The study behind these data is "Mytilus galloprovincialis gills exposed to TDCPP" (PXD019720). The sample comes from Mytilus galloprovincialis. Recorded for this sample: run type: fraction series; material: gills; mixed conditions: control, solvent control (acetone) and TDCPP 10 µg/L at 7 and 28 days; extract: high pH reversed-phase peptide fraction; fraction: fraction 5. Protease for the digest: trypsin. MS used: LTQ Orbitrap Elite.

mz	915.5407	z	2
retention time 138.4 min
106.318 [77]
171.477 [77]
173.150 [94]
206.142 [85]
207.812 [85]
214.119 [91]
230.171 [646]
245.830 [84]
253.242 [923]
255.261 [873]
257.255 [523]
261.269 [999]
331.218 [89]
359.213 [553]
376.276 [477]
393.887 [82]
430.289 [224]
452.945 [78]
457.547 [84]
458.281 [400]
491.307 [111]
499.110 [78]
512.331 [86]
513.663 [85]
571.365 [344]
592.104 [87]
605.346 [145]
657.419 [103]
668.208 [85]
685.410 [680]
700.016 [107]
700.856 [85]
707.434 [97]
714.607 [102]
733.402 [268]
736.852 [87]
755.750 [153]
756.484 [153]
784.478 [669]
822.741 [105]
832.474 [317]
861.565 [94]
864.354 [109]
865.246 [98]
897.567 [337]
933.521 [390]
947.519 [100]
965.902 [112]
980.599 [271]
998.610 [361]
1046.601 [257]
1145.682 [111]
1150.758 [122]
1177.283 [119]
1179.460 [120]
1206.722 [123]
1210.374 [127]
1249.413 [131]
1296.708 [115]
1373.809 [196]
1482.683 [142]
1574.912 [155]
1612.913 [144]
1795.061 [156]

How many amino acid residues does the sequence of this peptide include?
Residue count: 12.

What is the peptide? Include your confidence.
(+229.16)-EVLNVITVQNDK(+229.16), 99%

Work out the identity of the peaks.
376.28 is y1 | 491.31 is y2 | 605.35 is y3 | 733.40 is y4 | 832.47 is y5 | 933.52 is y6 | 1046.60 is y7 | 1145.68 is y8 | 359.21 is b1 | 458.28 is b2 | 571.37 is b3 | 685.41 is b4 | 784.48 is b5 | 897.57 is b6 | 998.61 is b7 | 980.60 is b7-H2O | 331.22 is a1 | 430.29 is a2 | 657.42 is a4 | 756.48 is a5 | 214.12 is internal-NV | 230.17 is whole tag